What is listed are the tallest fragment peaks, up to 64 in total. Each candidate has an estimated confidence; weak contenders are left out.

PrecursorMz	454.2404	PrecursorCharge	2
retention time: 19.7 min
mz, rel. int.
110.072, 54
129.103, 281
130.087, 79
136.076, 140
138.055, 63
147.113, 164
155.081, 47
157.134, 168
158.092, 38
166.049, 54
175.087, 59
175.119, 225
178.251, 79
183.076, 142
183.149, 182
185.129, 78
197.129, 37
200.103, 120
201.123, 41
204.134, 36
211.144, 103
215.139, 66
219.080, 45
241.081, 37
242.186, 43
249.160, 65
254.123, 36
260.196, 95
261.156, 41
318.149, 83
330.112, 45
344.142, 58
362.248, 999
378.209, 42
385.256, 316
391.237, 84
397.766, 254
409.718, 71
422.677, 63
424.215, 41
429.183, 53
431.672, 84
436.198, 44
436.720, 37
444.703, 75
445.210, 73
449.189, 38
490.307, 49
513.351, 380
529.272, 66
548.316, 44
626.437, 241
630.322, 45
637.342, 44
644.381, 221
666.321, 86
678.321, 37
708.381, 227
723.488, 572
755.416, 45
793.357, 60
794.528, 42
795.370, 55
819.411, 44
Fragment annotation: y1+ (147.113), y2+ (260.196), y3+ (391.237), y4+ (490.307), y5+ (637.342), y6+ (708.381), b2+ (200.103), y1-H2O+ (129.103), y1-NH3+ (130.087), y2-H2O+ (242.186), y6-CH4SO+ (644.381), y7-NH3+ (819.411), b2-NH3+ (183.076)
Possible identities:
#1 AQAM(ox)VMLK | fairly confident, 90%
Intensity explained: 22% | Bond coverage: 6 of 7 | Species: Moorella thermoacetica | Observed mass: 906.466 Da
Further peaks fit a co-eluting peptide: IAPLKPIR [z=2] - y1+ (175.119), b2+ (185.129), y3+ (385.256), y4+ (513.351), y5+ (626.437), y6+ (723.488), y7+ (794.528)

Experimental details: In terms of species, the sample is from Moorella thermoacetica ATCC 39073. Sample conditions: strain: ATCC 39073. The proteins were cleaved with trypsin. MS instrument: Orbitrap Fusion Lumos | fragmentation: HCD.